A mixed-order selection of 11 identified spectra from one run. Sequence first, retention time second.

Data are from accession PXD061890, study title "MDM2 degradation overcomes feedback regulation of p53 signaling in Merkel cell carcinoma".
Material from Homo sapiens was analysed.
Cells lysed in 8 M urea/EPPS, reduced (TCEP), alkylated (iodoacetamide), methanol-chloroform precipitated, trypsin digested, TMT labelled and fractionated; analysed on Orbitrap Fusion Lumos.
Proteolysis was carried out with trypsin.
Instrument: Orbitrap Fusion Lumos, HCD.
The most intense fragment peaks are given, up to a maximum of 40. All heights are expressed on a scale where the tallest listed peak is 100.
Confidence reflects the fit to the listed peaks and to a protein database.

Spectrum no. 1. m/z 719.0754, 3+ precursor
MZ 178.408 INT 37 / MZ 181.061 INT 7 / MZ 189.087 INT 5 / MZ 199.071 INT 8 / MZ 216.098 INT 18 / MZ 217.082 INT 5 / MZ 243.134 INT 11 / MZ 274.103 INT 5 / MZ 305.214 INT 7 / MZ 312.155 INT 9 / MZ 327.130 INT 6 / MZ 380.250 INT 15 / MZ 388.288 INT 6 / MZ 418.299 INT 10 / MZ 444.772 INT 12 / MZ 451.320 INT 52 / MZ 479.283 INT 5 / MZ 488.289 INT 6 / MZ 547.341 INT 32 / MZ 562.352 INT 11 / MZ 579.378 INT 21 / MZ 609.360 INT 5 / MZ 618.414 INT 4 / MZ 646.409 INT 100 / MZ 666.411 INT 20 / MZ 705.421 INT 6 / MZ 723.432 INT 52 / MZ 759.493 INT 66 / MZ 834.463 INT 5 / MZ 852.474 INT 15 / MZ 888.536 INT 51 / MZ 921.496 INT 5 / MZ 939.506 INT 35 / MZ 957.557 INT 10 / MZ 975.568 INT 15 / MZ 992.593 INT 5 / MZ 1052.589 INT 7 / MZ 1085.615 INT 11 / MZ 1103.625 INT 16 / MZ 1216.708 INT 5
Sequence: (+304.21)-LEVLESQLSEGSQK(+304.21), 99%
Fragment annotation: 189.087: int. ES-CO; 199.071: int. ES-H2O; 216.098: int. SQ; 217.082: int. ES; 243.134: int. LE; 274.103: int. SEG; 305.214: whole tag; 418.299: b1; 451.320: y1; 547.341: b2; 562.352: y2-NH3; 579.378: y2; 618.414: a3; 646.409: b3; 666.411: y3; 705.421: y4-H2O; 723.432: y4; 759.493: b4; 834.463: y5-H2O; 852.474: y5; 888.536: b5; 921.496: y6-H2O; 939.506: y6; 957.557: b6-H2O; 975.568: b6; 1052.589: y7; 1085.615: b7-H2O; 1103.625: b7; 1216.708: b8
Eluted at 58.7 min

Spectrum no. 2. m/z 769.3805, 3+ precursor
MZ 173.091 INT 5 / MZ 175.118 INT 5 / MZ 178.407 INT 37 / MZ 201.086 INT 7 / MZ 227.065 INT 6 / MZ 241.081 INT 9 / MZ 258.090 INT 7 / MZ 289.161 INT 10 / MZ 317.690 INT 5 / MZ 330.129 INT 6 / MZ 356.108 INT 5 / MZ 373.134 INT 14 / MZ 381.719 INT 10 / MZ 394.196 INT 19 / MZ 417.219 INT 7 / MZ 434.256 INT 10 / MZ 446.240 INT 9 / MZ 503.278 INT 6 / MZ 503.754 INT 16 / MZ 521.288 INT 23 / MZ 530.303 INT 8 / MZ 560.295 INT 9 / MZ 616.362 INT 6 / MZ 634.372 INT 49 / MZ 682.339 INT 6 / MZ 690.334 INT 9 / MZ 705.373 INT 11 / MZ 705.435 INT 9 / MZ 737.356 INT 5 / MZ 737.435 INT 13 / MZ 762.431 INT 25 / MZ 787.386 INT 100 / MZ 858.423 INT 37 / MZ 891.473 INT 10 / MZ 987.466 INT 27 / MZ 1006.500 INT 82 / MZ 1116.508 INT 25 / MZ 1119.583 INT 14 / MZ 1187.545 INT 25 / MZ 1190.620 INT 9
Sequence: (+304.21)-ESIQEDLAEEAPC(+57.02)LQGGR, 99%
Fragment annotation: 173.091: int. AE-CO; 175.118: y1; 201.086: int. AE; 258.090: int. PC(+57.02); 289.161: y3; 330.129: int. AEE; 373.134: int. QED; 394.196: y7^2+; 417.219: y4; 434.256: b1; 503.278: b2-H2O; 521.288: b2; 530.303: y5; 616.362: b3-H2O; 634.372: b3; 690.334: y6; 762.431: b4; 787.386: y7; 858.423: y8; 891.473: b5; 987.466: y9; 1006.500: b6; 1116.508: y10; 1119.583: b7; 1187.545: y11; 1190.620: b8
Eluted at 39.2 min

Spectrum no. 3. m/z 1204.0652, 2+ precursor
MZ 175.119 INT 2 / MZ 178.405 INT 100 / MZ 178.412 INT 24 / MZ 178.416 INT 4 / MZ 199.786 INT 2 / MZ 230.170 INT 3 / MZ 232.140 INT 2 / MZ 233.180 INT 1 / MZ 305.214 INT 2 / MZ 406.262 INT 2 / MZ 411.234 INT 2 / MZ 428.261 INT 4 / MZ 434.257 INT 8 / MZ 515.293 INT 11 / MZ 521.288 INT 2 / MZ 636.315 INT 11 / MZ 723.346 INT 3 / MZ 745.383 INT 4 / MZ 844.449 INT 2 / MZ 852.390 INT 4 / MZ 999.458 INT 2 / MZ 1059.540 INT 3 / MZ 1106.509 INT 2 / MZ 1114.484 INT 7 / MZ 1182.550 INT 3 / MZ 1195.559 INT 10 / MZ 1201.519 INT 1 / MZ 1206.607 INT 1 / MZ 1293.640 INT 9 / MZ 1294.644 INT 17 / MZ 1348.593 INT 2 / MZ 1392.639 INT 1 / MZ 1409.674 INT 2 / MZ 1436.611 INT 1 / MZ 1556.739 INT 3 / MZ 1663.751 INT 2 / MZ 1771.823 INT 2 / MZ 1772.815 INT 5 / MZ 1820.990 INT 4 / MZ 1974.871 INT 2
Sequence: (+304.21)-ESDSEFDSFSQVTESPVGR, 99%
Fragment annotation: 175.119: y1; 232.140: y2; 305.214: whole tag; 406.262: a1; 411.234: y4-NH3; 428.261: y4; 434.257: b1; 515.293: y5; 521.288: b2; 636.315: b3; 723.346: b4; 745.383: y7; 844.449: y8; 852.390: b5; 999.458: b6; 1059.540: y10; 1114.484: b7; 1195.559: precursor-NH3^2+; 1201.519: b8; 1206.607: y11; 1293.640: y12; 1348.593: b9; 1771.823: y16
Eluted at 38.6 min

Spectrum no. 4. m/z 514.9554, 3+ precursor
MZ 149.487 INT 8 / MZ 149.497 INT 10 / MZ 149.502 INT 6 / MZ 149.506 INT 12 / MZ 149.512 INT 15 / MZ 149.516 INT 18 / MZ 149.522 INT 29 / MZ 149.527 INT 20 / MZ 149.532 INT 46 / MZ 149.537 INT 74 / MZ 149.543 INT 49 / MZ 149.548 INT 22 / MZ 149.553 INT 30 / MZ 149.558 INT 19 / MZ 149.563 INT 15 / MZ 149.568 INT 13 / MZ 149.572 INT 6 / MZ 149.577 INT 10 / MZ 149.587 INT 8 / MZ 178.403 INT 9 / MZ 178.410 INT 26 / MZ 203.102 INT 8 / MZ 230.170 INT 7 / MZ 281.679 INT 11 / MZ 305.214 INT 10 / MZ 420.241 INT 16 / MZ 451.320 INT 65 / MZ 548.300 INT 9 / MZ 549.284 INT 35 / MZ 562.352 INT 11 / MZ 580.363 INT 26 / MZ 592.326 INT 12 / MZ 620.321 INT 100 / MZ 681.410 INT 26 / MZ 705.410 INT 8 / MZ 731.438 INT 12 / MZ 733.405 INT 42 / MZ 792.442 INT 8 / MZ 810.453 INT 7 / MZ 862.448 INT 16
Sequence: (+304.21)-DEALETEK(+304.21), 99%
Fragment annotation: 281.679: y2-H2O^2+; 305.214: whole tag; 420.241: b1; 451.320: y1; 549.284: b2; 562.352: y2-H2O; 580.363: y2; 592.326: a3; 620.321: b3; 681.410: y3; 705.410: a4; 733.405: b4; 792.442: y4-H2O; 810.453: y4; 862.448: b5
Eluted at 12.2 min

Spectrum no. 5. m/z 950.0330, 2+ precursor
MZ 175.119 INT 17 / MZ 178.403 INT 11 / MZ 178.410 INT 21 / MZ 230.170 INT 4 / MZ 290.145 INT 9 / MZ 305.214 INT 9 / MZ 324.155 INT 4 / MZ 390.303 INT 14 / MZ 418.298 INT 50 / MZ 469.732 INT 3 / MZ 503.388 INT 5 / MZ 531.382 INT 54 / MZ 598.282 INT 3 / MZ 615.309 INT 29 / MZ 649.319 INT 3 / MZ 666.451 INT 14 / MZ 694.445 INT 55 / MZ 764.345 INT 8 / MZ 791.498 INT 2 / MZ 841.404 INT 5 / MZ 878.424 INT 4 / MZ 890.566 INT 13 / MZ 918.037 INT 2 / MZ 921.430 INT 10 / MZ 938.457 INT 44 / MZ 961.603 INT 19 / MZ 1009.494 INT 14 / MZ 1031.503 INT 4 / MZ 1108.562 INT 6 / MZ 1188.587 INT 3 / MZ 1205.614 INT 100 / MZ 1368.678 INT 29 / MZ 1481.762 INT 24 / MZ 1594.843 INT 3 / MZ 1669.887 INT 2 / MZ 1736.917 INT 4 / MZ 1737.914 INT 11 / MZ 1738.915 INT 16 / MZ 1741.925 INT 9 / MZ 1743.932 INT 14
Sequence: (+304.21)-LLYPVAPPEPVEDR, 99%
Fragment annotation: 175.119: y1; 290.145: y2; 305.214: whole tag; 324.155: int. PPE; 390.303: a1; 418.298: b1; 469.732: y8^2+; 503.388: a2; 531.382: b2; 598.282: y5-NH3; 615.309: y5; 649.319: int. PPEPVE; 666.451: a3; 694.445: b3; 791.498: b4; 841.404: y7; 890.566: b5; 921.430: y8-NH3; 938.457: y8; 961.603: b6; 1009.494: y9; 1108.562: y10; 1188.587: y11-NH3; 1205.614: y11; 1368.678: y12; 1481.762: y13
Eluted at 55.7 min

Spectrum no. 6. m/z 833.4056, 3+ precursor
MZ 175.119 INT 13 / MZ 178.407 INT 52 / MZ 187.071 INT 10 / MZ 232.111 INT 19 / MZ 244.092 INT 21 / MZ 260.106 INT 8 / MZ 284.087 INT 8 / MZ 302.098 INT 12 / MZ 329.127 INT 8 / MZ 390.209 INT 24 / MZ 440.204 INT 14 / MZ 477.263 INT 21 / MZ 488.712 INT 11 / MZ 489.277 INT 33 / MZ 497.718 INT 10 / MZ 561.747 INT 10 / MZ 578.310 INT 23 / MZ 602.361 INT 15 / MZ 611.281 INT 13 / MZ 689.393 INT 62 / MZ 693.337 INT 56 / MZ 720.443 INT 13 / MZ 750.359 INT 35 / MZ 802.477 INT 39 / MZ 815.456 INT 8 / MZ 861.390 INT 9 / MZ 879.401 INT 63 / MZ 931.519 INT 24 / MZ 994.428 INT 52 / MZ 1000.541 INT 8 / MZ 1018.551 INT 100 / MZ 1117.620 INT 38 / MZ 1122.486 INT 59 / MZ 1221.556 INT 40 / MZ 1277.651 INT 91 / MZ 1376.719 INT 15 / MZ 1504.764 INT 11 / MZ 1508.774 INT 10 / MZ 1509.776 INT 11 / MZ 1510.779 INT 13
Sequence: (+304.21)-GDTDGEDQVC(+57.02)VSEISIVTNR, 99%
Fragment annotation: 175.119: y1; 187.071: int. GE; 232.111: int. VC(+57.02)-CO; 244.092: int. DQ; 260.106: int. VC(+57.02); 284.087: int. DGE-H2O; 302.098: int. DGE; 390.209: y3; 477.263: b2; 489.277: y4; 578.310: b3; 602.361: y5; 689.393: y6; 693.337: b4; 750.359: b5; 802.477: y7; 861.390: b6-H2O; 879.401: b6; 931.519: y8; 994.428: b7; 1000.541: y9-H2O; 1018.551: y9; 1117.620: y10; 1122.486: b8; 1221.556: b9; 1277.651: y11; 1376.719: y12; 1504.764: y13
Eluted at 39.1 min

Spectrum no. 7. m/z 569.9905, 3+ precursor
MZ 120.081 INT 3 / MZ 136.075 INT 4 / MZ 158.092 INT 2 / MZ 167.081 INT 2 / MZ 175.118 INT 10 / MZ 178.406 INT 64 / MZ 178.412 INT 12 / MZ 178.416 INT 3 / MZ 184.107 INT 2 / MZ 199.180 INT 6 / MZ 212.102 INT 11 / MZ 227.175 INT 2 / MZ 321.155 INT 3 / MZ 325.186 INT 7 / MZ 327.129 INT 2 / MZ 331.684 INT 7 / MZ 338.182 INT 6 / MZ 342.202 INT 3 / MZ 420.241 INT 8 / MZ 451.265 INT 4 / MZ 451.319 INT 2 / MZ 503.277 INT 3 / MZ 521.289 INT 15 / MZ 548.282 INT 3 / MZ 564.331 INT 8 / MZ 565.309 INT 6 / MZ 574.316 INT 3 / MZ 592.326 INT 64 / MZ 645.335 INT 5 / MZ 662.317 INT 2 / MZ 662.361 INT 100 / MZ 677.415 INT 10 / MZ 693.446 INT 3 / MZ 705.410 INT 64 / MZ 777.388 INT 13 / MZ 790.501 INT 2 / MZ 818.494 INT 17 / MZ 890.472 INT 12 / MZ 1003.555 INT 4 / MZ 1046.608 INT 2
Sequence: (+304.21)-DTALLLDPNIYR, 99%
Fragment annotation: 136.075: immonium Y; 158.092: y1-NH3; 175.118: y1; 184.107: int. PN-CO; 199.180: int. LL-CO; 212.102: int. PN; 227.175: int. LL; 321.155: y2-NH3; 325.186: int. PNI; 327.129: int. DPN; 331.684: y5^2+; 338.182: y2; 342.202: int. LLD; 420.241: b1; 451.265: y3; 503.277: b2-H2O; 521.289: b2; 548.282: y4-NH3; 564.331: a3; 565.309: y4; 574.316: b3-H2O; 592.326: b3; 645.335: y5-NH3; 662.361: y5; 677.415: a4; 705.410: b4; 777.388: y6; 790.501: a5; 818.494: b5; 890.472: y7; 1003.555: y8; 1046.608: b7
Eluted at 59.7 min

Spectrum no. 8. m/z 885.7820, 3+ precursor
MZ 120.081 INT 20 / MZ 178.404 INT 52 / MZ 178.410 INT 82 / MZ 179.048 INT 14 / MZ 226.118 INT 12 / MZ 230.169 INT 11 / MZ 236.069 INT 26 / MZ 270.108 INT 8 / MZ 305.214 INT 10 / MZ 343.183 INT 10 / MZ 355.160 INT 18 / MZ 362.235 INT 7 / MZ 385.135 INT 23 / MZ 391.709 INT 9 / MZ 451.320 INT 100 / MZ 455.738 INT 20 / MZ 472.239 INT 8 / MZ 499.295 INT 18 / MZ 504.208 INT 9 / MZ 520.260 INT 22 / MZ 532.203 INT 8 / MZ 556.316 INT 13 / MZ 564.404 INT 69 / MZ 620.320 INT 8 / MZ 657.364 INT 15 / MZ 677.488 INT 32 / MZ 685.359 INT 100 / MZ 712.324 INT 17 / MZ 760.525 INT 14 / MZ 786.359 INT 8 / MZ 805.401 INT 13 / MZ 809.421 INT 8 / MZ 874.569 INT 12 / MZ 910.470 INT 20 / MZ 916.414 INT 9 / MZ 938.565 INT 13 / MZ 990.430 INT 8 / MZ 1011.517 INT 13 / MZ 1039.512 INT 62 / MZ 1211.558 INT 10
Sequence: (+304.21)-GHGEPQEPGDDFFNM(+15.99)LIK(+304.21), 99%
Fragment annotation: 120.081: immonium F; 226.118: int. PQ; 270.108: int. PGD; 305.214: whole tag; 343.183: b4^2+; 355.160: int. EPQ; 362.235: b1; 385.135: int. PGDD; 391.709: b5^2+; 451.320: y1; 455.738: b6^2+; 499.295: b2; 520.260: b7^2+; 532.203: int. PGDDF; 556.316: b3; 564.404: y2; 657.364: a4; 677.488: y3; 685.359: b4; 712.324: b11^2+; 760.525: y4-CH4SO; 874.569: y5-CH4SO; 910.470: b6; 916.414: b14^2+; 938.565: y5; 1011.517: a7; 1039.512: b7
Eluted at 60.7 min

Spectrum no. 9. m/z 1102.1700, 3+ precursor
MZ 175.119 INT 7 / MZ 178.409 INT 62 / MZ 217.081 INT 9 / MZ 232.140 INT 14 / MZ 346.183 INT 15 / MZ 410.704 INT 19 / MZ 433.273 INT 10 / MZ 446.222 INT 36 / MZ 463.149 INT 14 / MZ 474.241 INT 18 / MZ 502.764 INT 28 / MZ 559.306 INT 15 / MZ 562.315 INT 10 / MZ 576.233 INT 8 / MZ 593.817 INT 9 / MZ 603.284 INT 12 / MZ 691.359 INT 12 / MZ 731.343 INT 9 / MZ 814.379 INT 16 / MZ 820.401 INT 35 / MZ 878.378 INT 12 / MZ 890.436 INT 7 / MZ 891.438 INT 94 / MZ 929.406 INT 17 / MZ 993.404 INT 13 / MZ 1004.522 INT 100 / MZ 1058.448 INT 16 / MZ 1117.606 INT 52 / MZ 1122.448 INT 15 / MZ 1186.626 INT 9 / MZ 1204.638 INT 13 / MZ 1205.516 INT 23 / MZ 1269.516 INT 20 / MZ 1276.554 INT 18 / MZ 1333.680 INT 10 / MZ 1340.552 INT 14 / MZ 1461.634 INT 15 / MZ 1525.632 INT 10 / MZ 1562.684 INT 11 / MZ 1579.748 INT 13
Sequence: (+304.21)-QEEEALLSEMDVTGQAFEDM(+15.99)QEQNGR, 99%
Fragment annotation: 175.119: y1; 217.081: int. SE; 232.140: y2; 346.183: y3; 433.273: b1; 463.149: int. SEMD; 474.241: y4; 562.315: b2; 603.284: y5; 691.359: b3; 731.343: y6; 814.379: y7-CH4SO; 820.401: b4; 878.378: y7; 891.438: b5; 929.406: y8-CH4SO; 993.404: y8; 1004.522: b6; 1058.448: y9-CH4SO; 1117.606: b7; 1122.448: y9; 1186.626: b8-H2O; 1204.638: b8; 1205.516: y10-CH4SO; 1269.516: y10; 1276.554: y11-CH4SO; 1333.680: b9; 1340.552: y11; 1461.634: y13-CH4SO; 1525.632: y13; 1562.684: y14-CH4SO; 1579.748: b11
Eluted at 65.8 min

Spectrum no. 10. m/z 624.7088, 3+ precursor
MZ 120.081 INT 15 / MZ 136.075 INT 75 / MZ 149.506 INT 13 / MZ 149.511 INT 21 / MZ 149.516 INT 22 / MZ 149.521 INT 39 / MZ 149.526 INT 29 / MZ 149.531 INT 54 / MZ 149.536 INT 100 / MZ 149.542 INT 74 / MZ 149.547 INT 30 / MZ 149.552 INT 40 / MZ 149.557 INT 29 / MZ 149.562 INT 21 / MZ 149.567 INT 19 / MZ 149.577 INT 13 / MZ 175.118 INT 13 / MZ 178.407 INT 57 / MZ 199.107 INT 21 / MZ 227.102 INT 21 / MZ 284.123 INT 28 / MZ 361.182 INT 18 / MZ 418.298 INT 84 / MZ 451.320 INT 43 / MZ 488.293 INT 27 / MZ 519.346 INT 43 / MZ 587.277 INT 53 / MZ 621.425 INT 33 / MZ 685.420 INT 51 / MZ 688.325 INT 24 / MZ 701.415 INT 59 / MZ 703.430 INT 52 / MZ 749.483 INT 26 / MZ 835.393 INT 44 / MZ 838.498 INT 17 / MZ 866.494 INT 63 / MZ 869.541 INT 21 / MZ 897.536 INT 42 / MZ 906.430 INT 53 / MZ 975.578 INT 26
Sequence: (+304.21)-LPEGPVPEGAGLK(+304.21), 99%
Fragment annotation: 284.123: int. PEG; 418.298: b1; 451.320: y1; 488.293: y7^2+; 621.425: y3; 701.415: b4; 749.483: y5; 869.541: a6; 897.536: b6; 975.578: y7
Eluted at 43.5 min

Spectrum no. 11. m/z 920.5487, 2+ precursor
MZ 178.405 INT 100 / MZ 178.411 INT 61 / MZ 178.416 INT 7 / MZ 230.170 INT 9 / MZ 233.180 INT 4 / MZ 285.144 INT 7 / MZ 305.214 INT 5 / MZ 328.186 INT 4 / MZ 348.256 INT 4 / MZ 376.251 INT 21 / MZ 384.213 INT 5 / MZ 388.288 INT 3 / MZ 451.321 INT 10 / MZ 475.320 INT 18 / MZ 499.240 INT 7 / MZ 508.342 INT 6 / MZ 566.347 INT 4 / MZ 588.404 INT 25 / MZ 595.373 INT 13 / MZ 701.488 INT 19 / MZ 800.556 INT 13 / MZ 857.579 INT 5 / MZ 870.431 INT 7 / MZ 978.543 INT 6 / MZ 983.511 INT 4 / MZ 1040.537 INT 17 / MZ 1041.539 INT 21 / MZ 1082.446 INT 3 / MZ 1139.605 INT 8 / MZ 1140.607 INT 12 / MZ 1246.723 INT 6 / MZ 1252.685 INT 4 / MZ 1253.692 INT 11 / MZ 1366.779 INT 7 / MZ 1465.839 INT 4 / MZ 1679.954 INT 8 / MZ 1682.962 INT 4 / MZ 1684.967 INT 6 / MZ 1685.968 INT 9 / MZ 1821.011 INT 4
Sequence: (+304.21)-AVLLVGLC(+57.02)DSGK(+304.21), 99%
Fragment annotation: 305.214: whole tag; 348.256: a1; 376.251: b1; 451.321: y1; 475.320: b2; 508.342: y2; 588.404: b3; 595.373: y3; 701.488: b4; 800.556: b5; 857.579: b6; 870.431: y5; 983.511: y6; 1040.537: y7; 1041.539: y7 isotope; 1139.605: y8; 1252.685: y9
Eluted at 63.1 min